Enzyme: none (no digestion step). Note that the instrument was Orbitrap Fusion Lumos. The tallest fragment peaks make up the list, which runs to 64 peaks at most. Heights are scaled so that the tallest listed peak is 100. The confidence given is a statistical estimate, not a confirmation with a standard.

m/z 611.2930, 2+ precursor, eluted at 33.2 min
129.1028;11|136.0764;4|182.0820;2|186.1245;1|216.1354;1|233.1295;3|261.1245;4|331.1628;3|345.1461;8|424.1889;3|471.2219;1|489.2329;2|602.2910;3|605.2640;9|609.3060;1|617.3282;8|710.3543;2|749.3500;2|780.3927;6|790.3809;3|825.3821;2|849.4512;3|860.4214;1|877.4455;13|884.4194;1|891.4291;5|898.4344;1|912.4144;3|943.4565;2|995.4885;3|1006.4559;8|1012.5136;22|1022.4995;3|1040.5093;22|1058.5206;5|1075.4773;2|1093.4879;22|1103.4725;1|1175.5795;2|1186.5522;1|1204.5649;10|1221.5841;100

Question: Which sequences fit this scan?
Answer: KSDTGKPYYY (0.99)

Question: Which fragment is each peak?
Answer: immonium Y at 136.0764, y_1 at 182.0820, b_2 at 216.1354, b_3 at 331.1628, y_2 at 345.1461, int(PYY) at 424.1889, b_5-H2O at 471.2219, b_5 at 489.2329, precursor-H2O²⁺ at 602.2910, y_4 at 605.2640, b_6 at 617.3282, y_6 at 790.3809, a_8 at 849.4512, b_8-NH3 at 860.4214, b_8 at 877.4455, y_7 at 891.4291, y_8 at 1006.4559, a_9 at 1012.5136, b_9-H2O at 1022.4995, b_9 at 1040.5093, y_9-H2O at 1075.4773, y_9 at 1093.4879, precursor at 1221.5841

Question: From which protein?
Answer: Pre-mRNA-processing factor 40 homolog B (PRPF40B, Q6NWY9), residues 143 to 152.